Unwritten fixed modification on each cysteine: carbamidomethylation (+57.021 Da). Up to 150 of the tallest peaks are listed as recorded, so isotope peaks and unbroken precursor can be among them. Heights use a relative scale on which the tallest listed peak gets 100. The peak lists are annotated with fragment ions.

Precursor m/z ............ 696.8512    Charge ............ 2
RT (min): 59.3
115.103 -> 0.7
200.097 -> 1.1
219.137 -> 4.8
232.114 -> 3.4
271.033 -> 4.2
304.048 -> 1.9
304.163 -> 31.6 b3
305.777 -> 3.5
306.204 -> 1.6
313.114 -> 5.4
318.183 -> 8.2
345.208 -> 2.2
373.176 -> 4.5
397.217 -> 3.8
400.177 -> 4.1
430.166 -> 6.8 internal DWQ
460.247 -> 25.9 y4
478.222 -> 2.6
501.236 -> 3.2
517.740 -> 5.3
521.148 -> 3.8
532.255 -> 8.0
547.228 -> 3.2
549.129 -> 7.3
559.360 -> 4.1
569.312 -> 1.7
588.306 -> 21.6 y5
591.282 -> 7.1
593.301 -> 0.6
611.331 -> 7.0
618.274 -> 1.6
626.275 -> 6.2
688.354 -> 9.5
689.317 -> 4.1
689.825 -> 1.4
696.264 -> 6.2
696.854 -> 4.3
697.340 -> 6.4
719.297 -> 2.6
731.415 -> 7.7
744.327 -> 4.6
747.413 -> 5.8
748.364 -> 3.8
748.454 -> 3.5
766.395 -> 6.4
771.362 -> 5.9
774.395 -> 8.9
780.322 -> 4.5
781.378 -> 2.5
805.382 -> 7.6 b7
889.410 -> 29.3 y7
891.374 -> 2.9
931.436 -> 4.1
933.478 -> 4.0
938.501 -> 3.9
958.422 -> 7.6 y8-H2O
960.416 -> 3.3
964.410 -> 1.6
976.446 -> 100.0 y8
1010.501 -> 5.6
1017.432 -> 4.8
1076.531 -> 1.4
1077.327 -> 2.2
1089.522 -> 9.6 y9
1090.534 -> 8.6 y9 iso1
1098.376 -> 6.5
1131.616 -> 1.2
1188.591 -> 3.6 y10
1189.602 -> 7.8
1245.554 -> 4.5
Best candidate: GFVISDWQGIDR (prob. 0.99)
Mods: none; Calculated monoisotopic mass: 1391.6834 Da; Precursor mass error: +3.2 ppm; Bonds covered: 6 of 11; Residues the ladder does not order: G1-F2, D6-W7, G9-R12

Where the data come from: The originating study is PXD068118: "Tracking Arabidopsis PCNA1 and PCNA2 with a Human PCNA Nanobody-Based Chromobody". The analysed material came from Arabidopsis thaliana. Recorded for this sample: material: flower buds; genotype: pPCNA1-PCNA1-TagRFP expressing; treatment: pull-down with RFP-Trap; extract: formaldehyde cross-linked RFP-Trap immunoprecipitate. Cleavage enzyme: trypsin. Measured on timsTOF Pro 2.